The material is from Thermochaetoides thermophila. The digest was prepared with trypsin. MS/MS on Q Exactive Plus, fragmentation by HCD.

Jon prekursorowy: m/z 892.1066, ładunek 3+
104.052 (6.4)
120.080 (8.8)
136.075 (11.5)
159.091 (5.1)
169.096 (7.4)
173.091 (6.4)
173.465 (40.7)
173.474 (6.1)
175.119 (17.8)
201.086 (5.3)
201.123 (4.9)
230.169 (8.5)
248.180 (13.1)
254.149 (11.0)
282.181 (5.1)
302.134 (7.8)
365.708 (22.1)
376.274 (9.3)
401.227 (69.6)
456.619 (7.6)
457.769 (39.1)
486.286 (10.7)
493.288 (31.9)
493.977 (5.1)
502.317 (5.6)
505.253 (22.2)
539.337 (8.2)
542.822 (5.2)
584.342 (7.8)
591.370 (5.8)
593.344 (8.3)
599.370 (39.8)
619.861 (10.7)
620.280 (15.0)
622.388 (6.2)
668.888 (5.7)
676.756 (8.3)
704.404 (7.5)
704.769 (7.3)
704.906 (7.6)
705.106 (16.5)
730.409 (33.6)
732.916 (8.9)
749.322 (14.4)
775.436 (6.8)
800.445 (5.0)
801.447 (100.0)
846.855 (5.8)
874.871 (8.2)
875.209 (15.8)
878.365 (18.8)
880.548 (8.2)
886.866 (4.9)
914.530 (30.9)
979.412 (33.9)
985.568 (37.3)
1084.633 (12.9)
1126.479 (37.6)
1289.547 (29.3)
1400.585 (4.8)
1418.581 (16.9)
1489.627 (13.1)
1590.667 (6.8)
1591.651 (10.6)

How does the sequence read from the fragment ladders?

The precursor ion (m/z 892.1066, charge 3+) has a neutral mass of 2673.298 Da.

y ions in order from the C-terminus, measured from water plus a proton (19.018):
y1 175.119: +156.101 = R
y(n) 505.253: +330.134 = a gap (residues unknown)
y(n) 620.280: +115.027 = D
y(n) 749.322: +129.042 = E
y(n) 878.365: +129.043 = E
y(n) 979.412: +101.047 = T
y(n) 1126.479: +147.067 = F
y(n) 1289.547: +163.068 = Y
y(n) 1418.581: +129.034 = E
y(n) 1489.627: +71.046 = A
y(n) 1590.667: +101.040 = T
Intact peptide (MH+) less the final y ion: 1083.64 = a gap (residues unknown)

b series | from N-terminus | start H+ (1.007):
b(n) 486.286: +485.279 = maybe Q + Q, after taking off the terminal +229.16
b(n) 599.370: +113.084 = L/I
b(n) 730.409: +131.039 = M
b(n) 801.447: +71.038 = A
b(n) 914.530: +113.083 = L/I
b(n) 985.568: +71.038 = A
b(n) 1084.633: +99.065 = V

From these steps alone: [485.279 Da]LMALAVTAEYFTEED[330.134 Da]R. L is written for L/I.

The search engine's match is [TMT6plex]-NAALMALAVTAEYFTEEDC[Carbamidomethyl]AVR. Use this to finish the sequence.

[TMT6plex]-NAA accounts for the 485.279 gap (calc. 485.280).
C[Carbamidomethyl]AV accounts for the 330.134 gap (calc. 330.136).
The whole peptide comes to 2673.298 Da, against 2673.298 measured.

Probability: 0.99
Peaks accounted for: 104.05 -> Imm-M, 120.08 -> Imm-F, 136.08 -> Imm-Y, 173.09 -> internal TA, 175.12 -> y1, 201.09 -> internal AE, 201.12 -> internal VT, 230.17 -> whole tag, 302.13 -> y5-NH3^2+, 486.29 -> b3, 505.25 -> y4, 599.37 -> b4, 620.28 -> y5, 730.41 -> b5, 749.32 -> y6, 801.45 -> b6, 878.37 -> y7, 914.53 -> b7, 979.41 -> y8, 985.57 -> b8, 1084.63 -> b9, 1126.48 -> y9, 1289.55 -> y10, 1400.59 -> y11-H2O, 1418.58 -> y11, 1489.63 -> y12, 1590.67 -> y13